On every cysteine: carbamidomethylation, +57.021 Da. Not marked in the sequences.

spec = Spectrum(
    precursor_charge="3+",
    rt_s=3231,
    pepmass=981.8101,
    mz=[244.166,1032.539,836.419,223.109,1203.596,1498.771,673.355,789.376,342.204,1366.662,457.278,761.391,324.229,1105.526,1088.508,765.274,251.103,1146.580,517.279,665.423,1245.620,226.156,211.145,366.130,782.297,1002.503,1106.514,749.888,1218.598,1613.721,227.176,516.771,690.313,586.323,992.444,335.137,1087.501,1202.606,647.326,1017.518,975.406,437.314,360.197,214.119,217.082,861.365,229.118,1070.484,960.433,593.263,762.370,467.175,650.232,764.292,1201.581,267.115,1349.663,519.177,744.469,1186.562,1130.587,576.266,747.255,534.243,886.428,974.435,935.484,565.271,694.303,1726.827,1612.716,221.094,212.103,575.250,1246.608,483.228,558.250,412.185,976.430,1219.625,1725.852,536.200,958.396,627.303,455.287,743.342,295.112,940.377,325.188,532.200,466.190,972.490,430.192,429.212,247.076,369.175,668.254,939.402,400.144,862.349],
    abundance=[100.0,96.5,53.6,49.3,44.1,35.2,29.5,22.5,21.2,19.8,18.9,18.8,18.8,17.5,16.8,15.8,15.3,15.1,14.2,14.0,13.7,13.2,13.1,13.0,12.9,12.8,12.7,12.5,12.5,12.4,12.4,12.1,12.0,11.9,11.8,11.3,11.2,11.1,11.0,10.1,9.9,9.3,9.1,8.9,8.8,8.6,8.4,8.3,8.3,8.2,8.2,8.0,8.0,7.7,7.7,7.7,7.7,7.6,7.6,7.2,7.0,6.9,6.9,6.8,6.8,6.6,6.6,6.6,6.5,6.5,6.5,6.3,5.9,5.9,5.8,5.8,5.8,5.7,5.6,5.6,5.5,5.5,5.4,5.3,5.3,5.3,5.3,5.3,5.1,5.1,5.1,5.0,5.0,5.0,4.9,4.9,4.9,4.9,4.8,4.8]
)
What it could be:
#1 SYDTSNNPLLILDMYGNPVYSEGGVPK | 99%
Mods: none
Precursor error: +2.6 ppm
Intensity explained: 65%
Bond coverage: 19 of 26
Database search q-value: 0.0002
Observed mass: 2942.408 Da
Ion assignments:
mz,ion
211.15,int PL
212.10,int NP
214.12,int GGV
217.08,int DT
221.09,int YG
223.11,a2
226.16,y2-H2O
227.18,int LL
229.12,int LD
244.17,y2
247.08,int DM
251.10,b2
267.12,int MY-CO
295.11,int MY
324.23,int PLL
325.19,int NPL
335.14,int YGN
342.20,int ILD
366.13,b3
437.31,int PLLI
455.29,int LILD
457.28,y5
467.18,b4
516.77,y10^2
536.20,b5-H2O
576.27,int PVYSE
586.32,y6
665.42,int PLLILD
668.25,b6
673.36,y7
764.29,b7-H2O
765.27,b7-NH3
782.30,b7
836.42,y8
935.48,y9
974.44,b9-H2O
975.41,b9-NH3
992.44,b9
1032.54,y10
1087.50,b10-H2O
1105.53,b10
1146.58,y11
1186.56,y12-NH3
1201.58,b11-NH3
1203.60,y12
1218.60,b11
1366.66,y13
1612.72,y15
1613.72,y15 iso1

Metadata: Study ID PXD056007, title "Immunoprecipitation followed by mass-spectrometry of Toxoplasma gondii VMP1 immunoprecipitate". The sample was taken from Toxoplasma gondii RH. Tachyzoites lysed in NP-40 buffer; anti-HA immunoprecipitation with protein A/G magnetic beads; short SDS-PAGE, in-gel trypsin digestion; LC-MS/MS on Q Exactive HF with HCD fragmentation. For digestion, trypsin was used. Spectra were acquired by HCD fragmentation; the instrument was Q Exactive HF.